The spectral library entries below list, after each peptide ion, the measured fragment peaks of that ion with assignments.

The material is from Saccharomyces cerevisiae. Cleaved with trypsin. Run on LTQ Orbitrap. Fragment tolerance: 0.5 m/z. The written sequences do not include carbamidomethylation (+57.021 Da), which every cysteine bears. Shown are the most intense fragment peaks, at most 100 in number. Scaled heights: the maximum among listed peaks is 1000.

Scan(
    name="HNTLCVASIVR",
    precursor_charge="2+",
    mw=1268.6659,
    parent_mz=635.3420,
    MZ=[201.10,217.14,252.35,274.11,291.29,329.36,373.31,391.20,416.97,436.84,443.17,459.74,463.28,474.43,481.47,485.65,491.25,510.21,513.56,519.35,526.49,527.60,535.63,542.85,545.35,546.38,548.84,553.77,557.95,562.52,563.55,571.62,575.20,580.84,582.10,583.57,589.81,591.42,592.70,595.66,599.52,600.39,601.26,605.29,607.19,608.15,609.28,610.27,611.66,612.74,613.38,614.33,615.41,617.40,618.51,619.68,620.67,625.90,626.69,627.40,678.15,683.67,684.62,698.13,701.65,705.18,714.53,718.21,725.37,734.09,738.64,742.63,754.50,760.70,769.45,779.81,804.51,805.34,811.63,825.45,826.51,843.49,844.88,875.62,917.58,918.64,938.69,939.70,940.81,1000.81,1001.80,1018.59,1019.84,1052.74,1070.54,1095.75,1123.64,1124.51,1132.62,1133.79],
    y=[21,24,49,29,25,19,29,25,22,26,19,20,56,22,23,23,37,23,32,61,28,19,71,29,45,59,19,26,37,62,391,41,20,36,38,23,50,18,19,59,30,73,19,67,21,24,44,26,39,26,40,60,21,214,146,40,46,93,1000,169,31,39,19,20,25,21,20,24,30,30,35,39,19,20,30,18,110,26,31,66,45,19,22,18,55,38,18,31,18,71,19,194,98,44,62,32,104,26,84,56],
    label=["","","","","","","","","","","","","","y4","","","","","","","","","","","y5","","","","","","","","","","","","","","","","","","","","","","b5-NH3","","","","","","","","","","","","precursor-H2O++","","","","","","","","","","b6","","","","","","","","y7","y7 M+1","","","","","","","y8","y8 M+1","","","","","","y9","","","","","","","y10","y10 M+1"]
)
Match probability: 99%

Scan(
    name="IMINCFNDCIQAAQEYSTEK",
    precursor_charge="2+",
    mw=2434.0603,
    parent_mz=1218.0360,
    MZ=[464.42,469.44,627.43,700.64,742.51,746.44,756.44,779.33,791.52,831.83,855.93,856.83,867.50,876.03,880.62,883.91,884.53,900.81,907.12,924.32,937.52,942.53,955.42,956.41,975.49,991.33,1007.80,1008.42,1024.49,1026.47,1030.72,1031.55,1039.54,1042.16,1048.64,1060.65,1070.45,1078.08,1086.57,1088.01,1088.71,1096.02,1098.39,1100.88,1103.69,1104.55,1117.34,1118.51,1131.81,1134.29,1136.28,1137.58,1150.67,1151.55,1154.56,1155.67,1164.06,1165.06,1171.94,1172.65,1174.58,1178.33,1181.86,1182.69,1187.54,1188.85,1189.69,1190.80,1193.49,1195.83,1199.65,1200.66,1263.83,1264.62,1267.60,1281.57,1391.78,1392.74,1409.13,1409.76,1427.60,1463.68,1480.42,1481.09,1531.79,1532.87,1533.77,1534.72,1542.85,1551.66,1590.93,1618.92,1656.73,1657.97,1679.67,1791.15,1803.65,1808.75,1963.77,1971.80],
    y=[58,44,117,22,22,28,114,22,24,34,25,24,79,33,38,40,244,21,31,35,32,26,350,45,34,32,33,103,23,420,41,61,110,22,24,27,36,24,46,36,82,108,34,28,25,77,34,52,39,26,42,131,25,35,466,47,44,42,33,37,41,22,36,71,37,45,148,34,26,27,1000,293,32,34,102,94,37,53,39,72,247,69,87,30,30,32,39,47,127,94,24,30,218,22,95,42,103,94,96,90],
    label=["","","y5","","","","y6","b6","","","","","","","","","y7","","","","","","y8","y8 M+1","","b8-NH3","","b8","","y9","","","y17++","","","","","","","","","y18++","","","","","","","","","","y10-NH3","","b9-NH3","y10","y10 M+1","","","","","","","","","","","","","","","","","","","y11","b10","","","","","y12","b12-NH3","","","","","","b13-NH3","y13","b13","","","y14","","b14","","y15","b15","y16","b16"]
)
Match probability: 99%

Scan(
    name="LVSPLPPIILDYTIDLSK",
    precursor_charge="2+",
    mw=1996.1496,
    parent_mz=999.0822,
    MZ=[347.38,349.41,458.16,462.43,510.48,533.31,537.39,552.45,589.35,633.85,692.50,702.44,744.51,745.71,749.32,765.43,771.50,796.88,817.64,819.66,826.96,830.29,833.21,837.69,838.71,839.54,840.33,849.51,854.67,855.60,883.97,893.10,894.77,897.06,897.73,912.82,915.47,920.18,930.56,934.56,935.46,936.31,939.39,940.85,946.53,954.33,955.23,956.28,977.17,980.98,981.65,982.68,984.81,986.69,989.08,1008.09,1014.22,1023.30,1040.65,1042.11,1043.77,1061.83,1063.64,1067.57,1069.95,1071.05,1071.86,1086.73,1087.58,1088.47,1126.55,1127.79,1141.78,1143.43,1154.97,1159.05,1166.21,1172.75,1180.58,1183.15,1186.51,1187.22,1187.94,1197.47,1200.55,1201.82,1202.56,1208.36,1261.27,1304.55,1315.87,1335.72,1352.23,1390.70,1402.54,1487.78,1512.97,1576.00,1697.74,1763.91],
    y=[24,25,26,24,53,25,57,27,33,32,44,24,1000,30,24,24,27,160,31,33,37,45,28,26,37,102,99,577,70,42,84,559,65,87,70,26,33,38,39,32,28,47,42,39,28,138,138,36,47,150,84,29,33,40,26,26,26,77,72,43,44,46,35,87,55,278,99,33,30,35,37,146,54,43,30,40,25,57,75,32,54,131,108,27,46,58,32,56,38,158,31,24,25,94,25,691,30,25,82,32],
    label=["","","","","","","","","b6-H2O","","","","y13++","","","","","","b8","","","","","","","y7","","y15++","","","y16-H2O++","y16++","","","","","","","b9","","","","","","","y8","","","","","","","","","","","","","","","b10","","","y9","","","","","","","","","","","","","","","y10","","","","","","","","","","","","","","","y12","","y13","","","y15","b16"]
)
Match probability: 99%